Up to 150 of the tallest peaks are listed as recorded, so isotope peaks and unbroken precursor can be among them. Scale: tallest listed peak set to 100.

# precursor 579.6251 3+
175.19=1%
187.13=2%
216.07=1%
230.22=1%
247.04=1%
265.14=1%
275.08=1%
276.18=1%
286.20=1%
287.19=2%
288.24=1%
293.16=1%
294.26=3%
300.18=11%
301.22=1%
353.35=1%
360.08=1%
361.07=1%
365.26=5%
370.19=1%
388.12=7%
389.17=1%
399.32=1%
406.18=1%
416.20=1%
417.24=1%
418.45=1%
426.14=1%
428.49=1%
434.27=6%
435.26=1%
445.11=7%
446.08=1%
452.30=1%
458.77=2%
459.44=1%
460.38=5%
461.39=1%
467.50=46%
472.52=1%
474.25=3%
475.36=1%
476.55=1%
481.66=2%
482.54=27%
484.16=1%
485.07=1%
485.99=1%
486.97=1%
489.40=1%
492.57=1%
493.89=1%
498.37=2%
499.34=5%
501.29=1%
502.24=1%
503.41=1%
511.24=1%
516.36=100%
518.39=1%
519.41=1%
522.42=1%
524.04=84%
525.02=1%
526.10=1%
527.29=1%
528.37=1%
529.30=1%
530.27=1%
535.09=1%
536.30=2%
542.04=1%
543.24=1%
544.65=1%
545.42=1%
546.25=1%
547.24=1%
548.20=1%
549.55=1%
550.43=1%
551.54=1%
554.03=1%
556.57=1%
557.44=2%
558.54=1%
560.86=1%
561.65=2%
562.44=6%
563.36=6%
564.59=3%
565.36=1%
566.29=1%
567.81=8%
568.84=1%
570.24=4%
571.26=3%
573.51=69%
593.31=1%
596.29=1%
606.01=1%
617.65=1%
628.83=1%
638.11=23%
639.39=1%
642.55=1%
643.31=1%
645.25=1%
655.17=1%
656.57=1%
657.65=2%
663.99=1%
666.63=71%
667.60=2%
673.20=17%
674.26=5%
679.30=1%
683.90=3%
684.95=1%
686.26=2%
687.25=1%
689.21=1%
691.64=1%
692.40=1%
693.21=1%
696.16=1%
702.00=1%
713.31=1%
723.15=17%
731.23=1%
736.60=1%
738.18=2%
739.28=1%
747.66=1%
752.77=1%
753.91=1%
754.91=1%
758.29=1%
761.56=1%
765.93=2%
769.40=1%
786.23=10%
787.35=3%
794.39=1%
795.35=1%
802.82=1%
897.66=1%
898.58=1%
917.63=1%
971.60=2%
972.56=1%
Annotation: y8++ 524.04, y11++ 666.63, y9++ 573.51, y7++ 467.50, y12+++ 482.54, y10++ 638.11, b6-H2O 673.20, y12++ 723.15, b3-H2O 388.12, b4-H2O 445.11, y3 460.38, b6-H2O M+1 674.26, b9-H2O++ 499.34, y3 M+1 461.39, b3-H2O M+1 389.17, b4-H2O M+1 446.08
Sequence: EYLGEVLPNFDRER (99%)
Mods: none; Monoisotopic mass: 1735.8529 Da; Share of listed intensity explained: 58%; Cleavages seen: 7 of 13; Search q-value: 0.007; Observed mass: 1735.853 Da; Residues the ladder does not order: E1-Y2, P8-D11, R12-R14

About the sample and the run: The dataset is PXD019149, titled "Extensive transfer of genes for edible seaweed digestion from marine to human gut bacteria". Organism of origin: Bacteroides thetaiotaomicron. Bacteroides thetaiotaomicron strain 3731 was grown on seaweed-derived carrageenan or galactose as the sole carbon source, in triplicate. Soluble, secreted and membrane proteomes were enriched and analysed by LC-MS/MS to find proteins used in seaweed polysaccharide degradation. Cells harvested in mid-exponential phase; soluble proteome by sonication, then SDS-PAGE with 10 gel slices and trypsin digestion; nano-UPLC C18 reversed-phase on LTQ-Orbitrap. Peptides were generated by digestion with trypsin. Fragment spectra were generated by CID and measured on LTQ Orbitrap Classic. Fragment m/z values are accurate only to about 0.5.